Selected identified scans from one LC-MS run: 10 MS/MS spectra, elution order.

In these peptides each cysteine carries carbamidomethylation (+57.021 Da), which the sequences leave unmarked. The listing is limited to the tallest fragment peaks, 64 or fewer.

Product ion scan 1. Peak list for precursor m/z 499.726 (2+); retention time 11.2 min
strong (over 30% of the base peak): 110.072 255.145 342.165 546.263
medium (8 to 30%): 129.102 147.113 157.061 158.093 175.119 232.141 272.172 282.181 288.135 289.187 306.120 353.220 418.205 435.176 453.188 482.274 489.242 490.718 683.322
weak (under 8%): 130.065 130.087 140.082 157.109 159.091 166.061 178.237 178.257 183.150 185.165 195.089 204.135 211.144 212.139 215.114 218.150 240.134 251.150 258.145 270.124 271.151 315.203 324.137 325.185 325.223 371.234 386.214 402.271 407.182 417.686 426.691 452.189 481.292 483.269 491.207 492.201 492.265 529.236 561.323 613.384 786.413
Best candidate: EWHGAGEGR (confidence 0.99)
Share of listed intensity explained: 55%
Marked peaks: 110.072 imm H, 157.109 y(1)-H2O, 158.093 y(1)-NH3, 159.091 imm W, 175.119 y(1), 195.089 int(HG), 215.114 y(2)-NH3, 232.141 y(2), 288.135 a(2), 342.165 y(7) 2+, 418.205 y(4), 426.691 y(8)-NH3 2+, 435.176 b(3)-H2O, 453.188 b(3), 489.242 y(5), 490.718 precursor-H2O 2+, 492.201 b(4)-H2O, 529.236 y(6)-NH3, 546.263 y(6), 683.322 y(7)

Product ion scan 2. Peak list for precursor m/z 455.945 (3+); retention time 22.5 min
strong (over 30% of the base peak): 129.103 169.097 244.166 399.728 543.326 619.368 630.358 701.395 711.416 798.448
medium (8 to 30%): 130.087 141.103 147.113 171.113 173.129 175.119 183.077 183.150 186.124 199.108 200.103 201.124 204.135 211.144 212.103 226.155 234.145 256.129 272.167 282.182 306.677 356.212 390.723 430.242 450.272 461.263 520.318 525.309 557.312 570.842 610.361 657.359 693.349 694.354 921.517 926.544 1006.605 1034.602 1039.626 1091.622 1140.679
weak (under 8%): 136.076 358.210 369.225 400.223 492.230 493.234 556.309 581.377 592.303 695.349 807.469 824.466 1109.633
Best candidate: KPTLLRPENIGK (confidence 0.99)
Share of listed intensity explained: 26%
Marked peaks: 129.103 y(1)-H2O, 130.087 y(1)-NH3, 147.113 y(1), 186.124 y(2)-H2O, 204.135 y(2), 226.155 b(2), 450.272 precursor-NH3 3+, 520.318 y(9) 2+, 525.309 b(9) 2+, 570.842 y(10) 2+, 581.377 int(PTLLR), 610.361 b(11) 2+, 619.368 y(11) 2+, 657.359 y(6), 926.544 y(8), 1039.626 y(9), 1140.679 y(10)
Another precursor seems to contribute: LPASPATVR (2+), giving 175.119 y(1), 211.144 b(2), 282.182 b(3), 543.326 y(5), 630.358 y(6), 701.395 y(7), 798.448 y(8)

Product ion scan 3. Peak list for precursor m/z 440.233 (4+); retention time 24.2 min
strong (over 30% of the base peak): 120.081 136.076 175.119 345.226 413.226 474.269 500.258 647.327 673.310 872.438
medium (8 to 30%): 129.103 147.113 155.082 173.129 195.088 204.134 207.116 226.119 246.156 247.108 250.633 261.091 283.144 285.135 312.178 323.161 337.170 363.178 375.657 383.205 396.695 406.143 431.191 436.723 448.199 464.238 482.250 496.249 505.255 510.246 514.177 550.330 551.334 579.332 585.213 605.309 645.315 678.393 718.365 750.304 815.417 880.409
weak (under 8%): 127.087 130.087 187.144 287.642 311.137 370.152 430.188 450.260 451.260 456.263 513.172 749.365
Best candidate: ERPPVVTVMGHVDHGK (confidence 0.90)
Share of listed intensity explained: 9%
Marked peaks: 129.103 y(1)-H2O, 130.087 y(1)-NH3, 147.113 y(1), 204.134 y(2), 383.205 b(3), 551.334 a(5), 579.332 b(5), 678.393 b(6), 749.365 y(7), 880.409 y(8)
Another precursor seems to contribute: YFHGPAFSTHR (3+), giving 175.119 y(1), 311.137 b(2), 312.178 y(2), 413.226 y(3), 448.199 b(3), 500.258 y(4), 647.327 y(5), 673.310 b(6), 718.365 y(6), 815.417 y(7), 872.438 y(8)

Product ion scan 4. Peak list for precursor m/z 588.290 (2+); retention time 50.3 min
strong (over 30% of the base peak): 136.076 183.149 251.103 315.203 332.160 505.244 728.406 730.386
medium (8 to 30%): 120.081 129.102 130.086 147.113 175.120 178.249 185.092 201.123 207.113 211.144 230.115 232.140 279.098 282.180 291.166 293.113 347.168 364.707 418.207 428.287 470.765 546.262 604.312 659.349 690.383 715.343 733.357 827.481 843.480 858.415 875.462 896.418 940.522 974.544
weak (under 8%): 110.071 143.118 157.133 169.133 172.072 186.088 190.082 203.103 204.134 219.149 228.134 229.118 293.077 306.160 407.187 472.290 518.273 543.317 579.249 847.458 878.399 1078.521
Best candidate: DGQGQFDLPAK (confidence 0.90)
Share of listed intensity explained: 15%
Marked peaks: 120.081 imm F, 129.102 y(1)-H2O, 130.086 y(1)-NH3, 147.113 y(1), 201.123 y(2)-NH3, 315.203 y(3), 428.287 y(4), 543.317 y(5), 690.383 y(6), 875.462 y(8)
Another precursor seems to contribute: AYPLAIQADGR (2+), giving 175.120 y(1), 232.140 y(2), 332.160 b(3), 347.168 y(3), 418.207 y(4), 546.262 y(5), 659.349 y(6), 730.386 y(7), 940.522 y(9)

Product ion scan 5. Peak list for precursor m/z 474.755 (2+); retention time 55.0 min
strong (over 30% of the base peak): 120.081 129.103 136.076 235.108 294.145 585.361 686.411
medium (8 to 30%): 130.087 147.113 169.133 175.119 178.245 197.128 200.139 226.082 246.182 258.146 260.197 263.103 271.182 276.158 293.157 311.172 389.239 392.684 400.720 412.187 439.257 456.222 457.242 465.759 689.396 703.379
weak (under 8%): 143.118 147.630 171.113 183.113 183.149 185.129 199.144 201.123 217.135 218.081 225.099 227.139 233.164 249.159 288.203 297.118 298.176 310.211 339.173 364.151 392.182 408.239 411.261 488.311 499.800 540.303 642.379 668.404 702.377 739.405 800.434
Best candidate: DFTPVIEK (confidence 0.99)
Share of listed intensity explained: 44%
Marked peaks: 120.081 imm F, 129.103 y(1)-H2O, 130.087 y(1)-NH3, 147.113 y(1), 235.108 a(2), 258.146 y(2)-H2O, 263.103 b(2), 276.158 y(2), 298.176 int(TPV), 310.211 int(PVI), 364.151 b(3), 389.239 y(3), 408.239 y(7)-H2O 2+, 411.261 int(TPVI), 439.257 int(PVIE), 488.311 y(4), 585.361 y(5), 668.404 y(6)-H2O, 686.411 y(6)

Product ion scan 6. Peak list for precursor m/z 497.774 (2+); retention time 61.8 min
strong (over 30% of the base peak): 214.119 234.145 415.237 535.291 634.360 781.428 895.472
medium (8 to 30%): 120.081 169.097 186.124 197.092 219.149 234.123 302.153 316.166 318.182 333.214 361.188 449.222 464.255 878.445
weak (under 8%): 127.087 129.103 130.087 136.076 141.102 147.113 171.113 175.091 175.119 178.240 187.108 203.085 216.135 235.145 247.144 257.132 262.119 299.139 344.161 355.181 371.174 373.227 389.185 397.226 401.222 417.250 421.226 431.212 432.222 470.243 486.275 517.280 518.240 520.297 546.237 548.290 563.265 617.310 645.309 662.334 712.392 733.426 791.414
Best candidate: VNFVAMVSK (confidence 0.99)
Share of listed intensity explained: 82%
Marked peaks: 120.081 imm F, 129.103 y(1)-H2O, 130.087 y(1)-NH3, 147.113 y(1), 169.097 int(VS-H2O), 171.113 int(VA), 175.091 int(AM-CO), 186.124 a(2), 187.108 int(VS), 197.092 b(2)-NH3, 203.085 int(AM), 214.119 b(2), 216.135 y(2)-H2O, 219.149 int(FV-CO), 234.123 int(NF-CO), 234.145 y(2), 247.144 int(FV), 262.119 int(NF), 302.153 int(VAM), 318.182 int(FVA), 333.214 y(3), 344.161 b(3)-NH3, 361.188 b(3), 389.185 int(AMVS), 401.222 int(VAMV), 432.222 int(NFVA), 449.222 int(FVAM), 464.255 y(4), 517.280 y(5)-H2O, 535.291 y(5), 634.360 y(6), 645.309 b(6)-NH3, 662.334 b(6), 781.428 y(7), 878.445 y(8)-NH3, 895.472 y(8)

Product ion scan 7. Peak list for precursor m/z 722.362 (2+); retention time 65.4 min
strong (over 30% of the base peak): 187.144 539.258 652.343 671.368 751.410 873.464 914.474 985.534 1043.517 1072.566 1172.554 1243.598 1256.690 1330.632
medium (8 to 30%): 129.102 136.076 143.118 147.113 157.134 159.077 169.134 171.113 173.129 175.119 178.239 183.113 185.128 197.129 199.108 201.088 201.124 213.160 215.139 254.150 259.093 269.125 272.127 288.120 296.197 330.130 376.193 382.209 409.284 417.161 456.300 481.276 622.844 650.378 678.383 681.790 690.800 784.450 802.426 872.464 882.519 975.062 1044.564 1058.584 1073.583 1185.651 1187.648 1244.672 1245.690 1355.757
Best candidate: ISAEEYVLYSNR (confidence 0.99)
Share of listed intensity explained: 46%
Marked peaks: 136.076 imm Y, 159.077 int(SA), 173.129 a(2), 175.119 y(1), 183.113 b(2)-H2O, 201.088 int(AE), 201.124 b(2), 213.160 int(VL), 254.150 b(3)-H2O, 259.093 int(EE), 288.120 int(SAE), 330.130 int(AEE), 376.193 y(3), 417.161 int(SAEE), 539.258 y(4), 652.343 y(5), 751.410 y(6), 914.474 y(7), 1043.517 y(8), 1172.554 y(9), 1243.598 y(10), 1330.632 y(11)

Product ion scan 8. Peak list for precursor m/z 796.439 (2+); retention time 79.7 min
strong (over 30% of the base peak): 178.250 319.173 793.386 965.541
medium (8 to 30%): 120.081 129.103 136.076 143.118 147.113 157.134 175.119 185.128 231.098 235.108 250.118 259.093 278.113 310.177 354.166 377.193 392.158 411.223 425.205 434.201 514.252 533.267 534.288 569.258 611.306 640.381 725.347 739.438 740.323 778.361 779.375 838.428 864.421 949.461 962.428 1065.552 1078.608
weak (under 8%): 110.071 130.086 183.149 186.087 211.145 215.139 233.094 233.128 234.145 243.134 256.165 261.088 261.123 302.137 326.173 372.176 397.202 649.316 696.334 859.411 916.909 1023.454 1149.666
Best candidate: EELAAIPEVPASPLR (confidence 0.99)
Share of listed intensity explained: 27%
Marked peaks: 175.119 y(1), 231.098 a(2), 256.165 int(LAA), 259.093 b(2), 326.173 int(PEV), 354.166 b(3)-H2O, 372.176 b(3), 411.223 int(AIPE), 425.205 b(4)-H2O, 514.252 b(5), 640.381 y(6), 965.541 y(9), 1149.666 y(11)
Another precursor seems to contribute: LATELVQLGVGYDSK (2+), giving 147.113 y(1), 185.128 b(2), 234.145 y(2), 569.258 y(5), 725.347 y(7), 838.428 y(8), 1065.552 y(10)

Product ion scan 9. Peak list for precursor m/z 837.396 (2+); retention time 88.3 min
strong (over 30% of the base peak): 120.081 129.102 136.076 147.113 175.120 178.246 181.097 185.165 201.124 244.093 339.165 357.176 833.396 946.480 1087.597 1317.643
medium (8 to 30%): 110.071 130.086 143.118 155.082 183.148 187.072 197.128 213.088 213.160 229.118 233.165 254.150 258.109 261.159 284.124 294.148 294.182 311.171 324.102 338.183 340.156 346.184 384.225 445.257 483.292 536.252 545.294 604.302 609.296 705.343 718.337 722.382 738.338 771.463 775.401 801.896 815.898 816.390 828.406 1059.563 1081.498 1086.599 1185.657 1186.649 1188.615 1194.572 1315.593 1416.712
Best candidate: YCEGESILLSLDM(+15.99)K (confidence 0.90)
Share of listed intensity explained: 20%
Marked peaks: 129.102 y(1)-H2O, 130.086 y(1)-NH3, 136.076 imm Y, 147.113 y(1), 294.148 y(2), 324.102 b(2), 545.294 y(5)-CH4SO, 609.296 y(5), 705.343 y(6)-NH3, 722.382 y(6), 771.463 y(7)-CH4SO
Another precursor seems to contribute: QEVEELLQMEVGGGR (2+), giving 175.120 y(1), 258.109 b(2), 346.184 y(4), 357.176 b(3), 445.257 y(5), 833.396 y(8), 946.480 y(9), 1059.563 y(10), 1188.615 y(11), 1317.643 y(12), 1416.712 y(13)

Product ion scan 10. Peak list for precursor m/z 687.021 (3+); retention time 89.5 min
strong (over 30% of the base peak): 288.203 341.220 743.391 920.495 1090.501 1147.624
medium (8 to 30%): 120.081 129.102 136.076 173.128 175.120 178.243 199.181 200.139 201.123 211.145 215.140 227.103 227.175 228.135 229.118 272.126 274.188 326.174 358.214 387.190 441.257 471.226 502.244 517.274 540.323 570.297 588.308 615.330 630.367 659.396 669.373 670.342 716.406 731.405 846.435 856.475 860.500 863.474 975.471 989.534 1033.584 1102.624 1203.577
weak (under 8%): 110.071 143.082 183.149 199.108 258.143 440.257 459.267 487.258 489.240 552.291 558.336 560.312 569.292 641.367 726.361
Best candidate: KNGAMLQIIDEDTLNDLR (confidence 0.99)
Share of listed intensity explained: 25%; Taxon: Moorella thermoacetica
Marked peaks: 175.120 y(1), 288.203 y(2), 502.244 b(5), 517.274 y(4), 615.330 b(6), 726.361 b(7)-NH3, 731.405 y(6), 743.391 b(7), 846.435 y(7), 856.475 b(8), 975.471 y(8), 1090.501 y(9), 1203.577 y(10)
Another precursor seems to contribute: LINIGFGNIVSAR (2+), giving 227.175 b(2), 341.220 b(3), 716.406 y(7), 863.474 y(8), 920.495 y(9), 1033.584 y(10), 1147.624 y(11)

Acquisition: Taxon: Moorella thermoacetica ATCC 39073. Proteomics of the Moorella thermoacetica-CdS photosynthetic biohybrid system, aiming to clarify electron transport, CO2 fixation and energy production. Experimental condition: strain: ATCC 39073. The proteins had been digested by trypsin. Measured on Orbitrap Fusion Lumos (HCD).